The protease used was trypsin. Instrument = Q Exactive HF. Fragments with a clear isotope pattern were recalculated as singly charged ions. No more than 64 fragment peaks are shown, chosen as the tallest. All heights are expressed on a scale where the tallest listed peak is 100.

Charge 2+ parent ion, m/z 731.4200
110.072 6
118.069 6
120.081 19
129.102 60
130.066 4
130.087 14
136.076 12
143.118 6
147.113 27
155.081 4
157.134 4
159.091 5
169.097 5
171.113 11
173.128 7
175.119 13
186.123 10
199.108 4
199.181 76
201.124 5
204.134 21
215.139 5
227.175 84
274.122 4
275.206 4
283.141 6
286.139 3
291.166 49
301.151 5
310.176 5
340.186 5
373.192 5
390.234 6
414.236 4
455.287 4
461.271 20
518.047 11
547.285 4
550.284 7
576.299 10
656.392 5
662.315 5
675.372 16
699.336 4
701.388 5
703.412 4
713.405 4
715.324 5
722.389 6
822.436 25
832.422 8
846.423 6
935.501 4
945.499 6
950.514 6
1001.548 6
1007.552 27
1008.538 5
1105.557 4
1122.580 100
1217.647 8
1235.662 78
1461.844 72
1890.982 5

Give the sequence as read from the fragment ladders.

A neutral mass of 1460.825 Da follows from the precursor at m/z 731.4200 with charge 2+.

y-ion ladder, read starting at the C-terminus, from H2O plus a proton (19.018):
y1 147.113: +128.095 = K
y2 204.134: +57.021 = G
y3 291.166: +87.032 = S
y4 390.234: +99.068 = V
y5 461.271: +71.037 = A
y6 576.299: +115.028 = D
y7 675.372: +99.073 = V
y8 822.436: +147.064 = F
y10 1007.552: +185.116 = possibly G + K (order not shown)
y11 1122.580: +115.028 = a mass that would fit D
y12 1235.662: +113.082 = L/I
How far from the last y ion to MH+? 226.17 = a mass that would fit L/I + L/I

The b ladder begins at 1.007 (a proton) and is read from the N-terminus:
b2 227.175: +226.168 = a mass that would fit L/I + L/I
b4 455.287: +228.112 = possibly D + L/I, or E + V, or M + P (order not shown)

These singly charged ions give only part of the sequence: [gap 226.168]L[gap 115.028][gap 185.116]FVDAVSGK. Leu and Ile weigh the same, so both are written L.

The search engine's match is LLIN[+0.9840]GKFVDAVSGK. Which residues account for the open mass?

LL accounts for the 226.168 gap (calc. 226.168).
N[+0.9840] accounts for the 115.028 gap (calc. 115.027).
GK accounts for the 185.116 gap (calc. 185.116).
Total: 1460.824 Da calculated, 1460.825 Da from the precursor.

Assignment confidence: 98%
Fragment assignments:
mz,ion
120.081,immonium F
129.102,y1-H2O
130.087,y1-NH3
143.118,int AV-CO
147.113,y1
171.113,int AV
186.123,y2-H2O
199.181,a2
204.134,y2
227.175,b2
286.139,int IN[+0.9840]G
291.166,y3
301.151,int N[+0.9840]GK
390.234,y4
414.236,int IN[+0.9840]GK
455.287,b4
461.271,y5
576.299,y6
675.372,y7
822.436,y8
1007.552,y10
1105.557,y11-NH3
1122.580,y11
1217.647,y12-H2O
1235.662,y12